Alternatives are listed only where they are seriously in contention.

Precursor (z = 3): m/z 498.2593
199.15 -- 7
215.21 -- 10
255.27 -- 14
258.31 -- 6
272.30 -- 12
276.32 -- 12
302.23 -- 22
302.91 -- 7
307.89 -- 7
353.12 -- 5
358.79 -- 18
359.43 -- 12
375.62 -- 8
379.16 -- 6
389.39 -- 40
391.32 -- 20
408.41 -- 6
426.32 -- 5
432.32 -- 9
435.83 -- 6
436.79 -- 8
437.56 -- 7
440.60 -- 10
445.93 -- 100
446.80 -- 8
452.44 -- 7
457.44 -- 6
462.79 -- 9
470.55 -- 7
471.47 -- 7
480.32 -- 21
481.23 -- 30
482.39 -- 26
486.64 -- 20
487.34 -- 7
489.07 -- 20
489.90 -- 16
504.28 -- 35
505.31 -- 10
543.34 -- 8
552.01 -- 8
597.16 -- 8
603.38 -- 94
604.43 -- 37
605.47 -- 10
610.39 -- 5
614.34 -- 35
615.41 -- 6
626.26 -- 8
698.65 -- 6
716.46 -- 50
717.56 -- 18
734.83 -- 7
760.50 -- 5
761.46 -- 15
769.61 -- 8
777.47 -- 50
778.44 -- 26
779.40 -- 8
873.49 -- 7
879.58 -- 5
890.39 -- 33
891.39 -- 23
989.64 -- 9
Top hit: VNNSQAYIVIDEK
ID confidence: firm, 99%
Also possible: none in contention
Elemental formula: C65H105N17O23
Backbone bonds with an ion: 7 of 12
Precursor neutral mass: 1491.756 Da
Residues the ladder does not order: V1-Q5, E12-K13
Assignments: 276.32 (y2+ +EK) | 391.32 (y3+ +D) | 504.28 (y4+ +I) | 603.38 (y5+ +V) | 302.23 (y5++) | 716.46 (y6+ +I) | 358.79 (y6++) | 879.58 (y7+ +Y) | 440.60 (y7++) | 543.34 (b5+) | 272.30 (b5++) | 614.34 (b6+ +A) | 307.89 (b6++) | 777.47 (b7+ +Y) | 389.39 (b7++) | 890.39 (b8+ +I) | 445.93 (b8++) | 989.64 (b9+ +V) | 552.01 (b10++ +I) | 873.49 (b8-NH3+) | 436.79 (b8-H2O++) | 505.31 (y4+ 13C) | 604.43 (y5+ 13C) | 615.41 (b6+ 13C) | 717.56 (y6+ 13C) | 778.44 (b7+ 13C) | 891.39 (b8+ 13C)

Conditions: Species in the dataset: Bathymodiolus thermophilus and Bathymodiolus azoricus. The sample: material: gill tissue. The proteins had been digested by trypsin. Fragment tolerance: 0.5 m/z.